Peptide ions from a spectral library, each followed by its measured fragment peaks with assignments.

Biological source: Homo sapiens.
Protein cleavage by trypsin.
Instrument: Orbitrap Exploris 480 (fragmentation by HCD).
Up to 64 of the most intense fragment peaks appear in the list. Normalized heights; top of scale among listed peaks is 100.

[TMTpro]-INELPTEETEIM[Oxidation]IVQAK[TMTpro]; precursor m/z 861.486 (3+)
Mz 774.47 Int 100 b4, Mz 661.38 Int 42 b3, Mz 418.30 Int 41 b1, Mz 451.32 Int 37 y1, Mz 120.08 Int 32, Mz 522.36 Int 30 y2, Mz 1084.53 Int 22, Mz 650.42 Int 20 y3,
Mz 785.41 Int 20, Mz 749.48 Int 20 y4, Mz 305.21 Int 18 cleaved tag, Mz 540.23 Int 15, Mz 633.39 Int 14 a3, Mz 175.12 Int 14, Mz 230.17 Int 12, Mz 390.30 Int 11 a1,
Mz 457.19 Int 10 PTEE internal, Mz 261.13 Int 10 IM[Oxidation] internal, Mz 746.47 Int 10 a4, Mz 310.14 Int 10 PTE-H2O internal, Mz 714.38 Int 9, Mz 136.08 Int 9, Mz 246.16 Int 9, Mz 388.29 Int 8,
Mz 972.57 Int 8 b6, Mz 180.10 Int 8, Mz 213.09 Int 8 TE-H2O internal, Mz 181.10 Int 7 PT-H2O internal, Mz 110.07 Int 7, Mz 843.45 Int 7, Mz 532.34 Int 7 b2, Mz 328.15 Int 7 PTE internal,
Mz 233.13 Int 7 IM[Oxidation]-CO internal, Mz 231.10 Int 7 TE internal, Mz 199.11 Int 7 PT internal, Mz 630.38 Int 6, Mz 233.18 Int 6, Mz 1101.62 Int 6 b7, Mz 1460.75 Int 5 b10, Mz 773.47 Int 5,
Mz 987.47 Int 5, Mz 342.13 Int 5 TEE-H2O internal, Mz 945.60 Int 5 y6-CH4SO, Mz 548.37 Int 4, Mz 687.29 Int 4 PTEETE internal, Mz 542.30 Int 4, Mz 1231.60 Int 4, Mz 387.74 Int 4,
Mz 1230.66 Int 4 b8, Mz 756.42 Int 4, Mz 522.22 Int 3, Mz 687.40 Int 3, Mz 439.18 Int 3, Mz 669.27 Int 3, Mz 372.16 Int 3, Mz 360.14 Int 3 TEE internal,
Mz 360.20 Int 3 M[Oxidation]IV internal, Mz 324.12 Int 3, Mz 185.09 Int 3, Mz 259.09 Int 3 EE internal, Mz 748.42 Int 3, Mz 300.12 Int 3, Mz 226.67 Int 3, Mz 197.13 Int 3
Confidence: good

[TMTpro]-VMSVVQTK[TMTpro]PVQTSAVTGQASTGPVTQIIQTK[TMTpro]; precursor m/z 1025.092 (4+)
Mz 741.45 Int 100 b8^2, Mz 793.51 Int 74 y4, Mz 552.37 Int 71 y2, Mz 451.32 Int 62 y1, Mz 680.43 Int 51 y3, Mz 1082.64 Int 39 b15^2, Mz 721.42 Int 37 b4, Mz 230.11 Int 28 QT internal,
Mz 230.17 Int 27, Mz 404.28 Int 25 b1, Mz 1033.10 Int 25 b14^2, Mz 906.59 Int 25 y5, Mz 388.29 Int 24, Mz 169.13 Int 24 PV-CO internal, Mz 305.21 Int 24 cleaved tag, Mz 820.49 Int 22 b5,
Mz 663.40 Int 19 y3-NH3, Mz 426.24 Int 19 PVQT internal, Mz 1481.91 Int 18 b8, Mz 622.36 Int 18 b3, Mz 1133.66 Int 17 b16^2 13C, Mz 948.55 Int 15 b6, Mz 662.42 Int 15 y3-H2O, Mz 903.55 Int 14 b11^2,
Mz 839.51 Int 14 b10^2, Mz 749.40 Int 13, Mz 197.13 Int 13 PV internal, Mz 226.67 Int 13, Mz 343.20 Int 13 TQI internal, Mz 155.08 Int 13 GP internal, Mz 535.32 Int 12 b2, Mz 732.45 Int 12 b8-H2O^2,
Mz 233.18 Int 12, Mz 2469.06 Int 12, Mz 539.32 Int 11 PVTQI internal, Mz 727.46 Int 11, Mz 280.17 Int 11 PVT-H2O internal, Mz 287.14 Int 11 TGQ internal, Mz 325.19 Int 10 PVQ internal, Mz 3854.37 Int 10,
Mz 1331.83 Int 10 y9, Mz 337.19 Int 9, Mz 997.59 Int 9 b13^2, Mz 254.15 Int 9 GPV internal, Mz 1034.65 Int 9 y6, Mz 327.20 Int 8 VVQ internal, Mz 1133.16 Int 8 b16^2, Mz 355.20 Int 8 TGPV internal,
Mz 298.18 Int 8 PVT internal, Mz 841.49 Int 8, Mz 740.95 Int 8, Mz 214.16 Int 8, Mz 1135.70 Int 7 y7, Mz 1388.85 Int 7 y10, Mz 988.58 Int 7 b13-H2O^2, Mz 212.10 Int 7 QT-H2O internal,
Mz 488.63 Int 7, Mz 954.07 Int 7 b12^2, Mz 495.26 Int 7, Mz 376.29 Int 7 a1, Mz 440.21 Int 7, Mz 534.36 Int 7 y2-H2O, Mz 1019.61 Int 7, Mz 2387.14 Int 7
Confidence: firm

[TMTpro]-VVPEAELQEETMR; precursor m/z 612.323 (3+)
Mz 110.07 Int 100, Mz 503.35 Int 91 b2, Mz 175.12 Int 78 y1, Mz 305.21 Int 69 cleaved tag, Mz 418.30 Int 55, Mz 404.28 Int 54 b1, Mz 120.08 Int 52, Mz 230.17 Int 40,
Mz 323.23 Int 38, Mz 546.36 Int 29, Mz 729.45 Int 28 b4, Mz 136.08 Int 26, Mz 388.29 Int 25, Mz 451.32 Int 25, Mz 389.75 Int 23, Mz 158.09 Int 23 y1-NH3,
Mz 665.29 Int 22 y5, Mz 793.35 Int 22 y6, Mz 233.18 Int 22, Mz 390.30 Int 22, Mz 618.34 Int 20, Mz 624.37 Int 20, Mz 227.10 Int 20, Mz 433.27 Int 19,
Mz 606.38 Int 19, Mz 623.37 Int 18, Mz 516.30 Int 18, Mz 603.89 Int 17, Mz 159.09 Int 16, Mz 549.34 Int 16, Mz 376.29 Int 16 a1, Mz 795.41 Int 15,
Mz 1526.74 Int 15, Mz 536.25 Int 15 y4, Mz 1514.71 Int 15, Mz 112.09 Int 14 Imm-R-NH3, Mz 1524.75 Int 14, Mz 1522.74 Int 13, Mz 520.79 Int 13, Mz 617.35 Int 13,
Mz 778.49 Int 13, Mz 406.26 Int 13, Mz 1520.73 Int 12, Mz 199.11 Int 12, Mz 622.36 Int 12, Mz 621.36 Int 11, Mz 519.35 Int 11, Mz 840.44 Int 11,
Mz 116.07 Int 11, Mz 906.43 Int 11 y7, Mz 880.44 Int 11, Mz 929.53 Int 11 b6, Mz 289.13 Int 10 y2-NH3, Mz 581.36 Int 9, Mz 298.14 Int 9 PEA internal, Mz 1512.71 Int 9,
Mz 201.09 Int 9, Mz 800.48 Int 9 b5, Mz 1417.69 Int 9, Mz 886.46 Int 9, Mz 776.33 Int 8 y6-NH3, Mz 468.28 Int 8, Mz 407.21 Int 8 y3, Mz 115.09 Int 8
Confidence: firm